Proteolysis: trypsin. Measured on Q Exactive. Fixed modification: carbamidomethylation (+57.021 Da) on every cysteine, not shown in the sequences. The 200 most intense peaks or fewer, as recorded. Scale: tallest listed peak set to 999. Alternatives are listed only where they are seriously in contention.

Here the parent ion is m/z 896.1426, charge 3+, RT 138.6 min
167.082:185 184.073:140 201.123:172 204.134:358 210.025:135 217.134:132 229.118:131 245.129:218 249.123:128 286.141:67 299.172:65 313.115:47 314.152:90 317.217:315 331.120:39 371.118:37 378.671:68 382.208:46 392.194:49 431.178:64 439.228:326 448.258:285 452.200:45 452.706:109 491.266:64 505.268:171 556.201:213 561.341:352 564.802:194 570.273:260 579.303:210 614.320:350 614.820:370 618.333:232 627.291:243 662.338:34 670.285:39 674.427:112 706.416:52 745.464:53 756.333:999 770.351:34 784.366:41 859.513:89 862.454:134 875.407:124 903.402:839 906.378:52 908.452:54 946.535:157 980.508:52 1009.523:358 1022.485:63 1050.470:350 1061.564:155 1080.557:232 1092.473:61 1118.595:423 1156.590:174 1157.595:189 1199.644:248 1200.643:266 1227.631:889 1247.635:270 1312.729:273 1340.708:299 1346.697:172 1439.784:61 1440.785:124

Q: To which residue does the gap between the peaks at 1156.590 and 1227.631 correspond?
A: The interval measures 71.041 and matches alanine (A), residue mass 71.037.

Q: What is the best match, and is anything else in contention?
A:
1) FTVNRPFFFAIVEGN[Deamidated]SNAILMLGK - 99%

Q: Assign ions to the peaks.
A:
| m/z | ion |
|---|---|
| 1227.63 | b10+ |
| 1118.60 | y11+ |
| 614.82 | b10++ 13C |
| 204.13 | y2+ |
| 1009.52 | b8+ |
| 561.34 | y5+ |
| 614.32 | b10++ |
| 317.22 | y3+ |
| 1340.71 | b11+ |
| 448.26 | y4+ |
| 1247.64 | y12+ |
| 618.33 | b5+ |
| 245.13 | int PF |
| 1157.60 | b9+ 13C |
| 1156.59 | b9+ |
| 201.12 | int TV |
| 1346.70 | y13+ |
| 505.27 | b8++ |
| 946.54 | y9+ |
| 1061.56 | y10+ |
| 862.45 | b7+ |
| 217.13 | int PF-CO |
| 229.12 | int VE |
| 249.12 | b2+ |
| 674.43 | y6+ |
| 859.51 | y8+ |
| 286.14 | int VEG |
| 299.17 | int NAI |
| 1439.78 | b12+ |
| 745.46 | y7+ |
| 392.19 | int PFF |
| 662.34 | b11-NH3++ |

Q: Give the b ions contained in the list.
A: b2, b5, b7, b8, b9, b10, b11 and b12.